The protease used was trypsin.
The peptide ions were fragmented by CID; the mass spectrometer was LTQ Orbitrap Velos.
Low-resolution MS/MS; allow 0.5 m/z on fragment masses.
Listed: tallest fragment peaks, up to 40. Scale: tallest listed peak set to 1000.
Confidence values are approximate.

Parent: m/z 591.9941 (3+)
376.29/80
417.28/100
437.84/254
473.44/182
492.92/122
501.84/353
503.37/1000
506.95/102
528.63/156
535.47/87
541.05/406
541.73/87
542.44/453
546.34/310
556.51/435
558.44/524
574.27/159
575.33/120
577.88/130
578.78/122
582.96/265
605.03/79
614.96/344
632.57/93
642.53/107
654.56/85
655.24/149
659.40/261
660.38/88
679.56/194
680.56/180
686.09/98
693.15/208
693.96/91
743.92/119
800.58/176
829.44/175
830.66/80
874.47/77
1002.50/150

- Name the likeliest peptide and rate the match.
  [TMT6plex]-VDDMLAAGLLEELR
Estimated probability: 99%
Alternative assignments: none close

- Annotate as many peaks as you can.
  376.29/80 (none)
417.28/100 (y3)
437.84/254 (none)
473.44/182 (b7²⁺)
492.92/122 (b8-H2O²⁺)
501.84/353 (b8²⁺)
503.37/1000 (none)
506.95/102 (none)
528.63/156 (none)
535.47/87 (none)
541.05/406 (none)
541.73/87 (none)
542.44/453 (none)
546.34/310 (y4)
556.51/435 (none)
558.44/524 (b9²⁺)
574.27/159 (none)
575.33/120 (none)
577.88/130 (none)
578.78/122 (none)
582.96/265 (none)
605.03/79 (none)
614.96/344 (b10²⁺)
632.57/93 (none)
642.53/107 (none)
654.56/85 (none)
655.24/149 (none)
659.40/261 (y5)
660.38/88 (y5 isotope)
679.56/194 (b11²⁺)
680.56/180 (none)
686.09/98 (none)
693.15/208 (none)
693.96/91 (none)
743.92/119 (b12²⁺)
800.58/176 (b13²⁺)
829.44/175 (y7)
830.66/80 (none)
874.47/77 (b6)
1002.50/150 (b8)

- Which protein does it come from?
  tRNA dimethylallyltransferase (Trit1, Q80UN9), residues 244 to 257.

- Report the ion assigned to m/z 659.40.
  The m/z 659.40 peak is y5, meaning the last 5 residues (LEELR), charge 1+.

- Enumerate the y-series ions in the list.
  y3, y4, y5 and y7.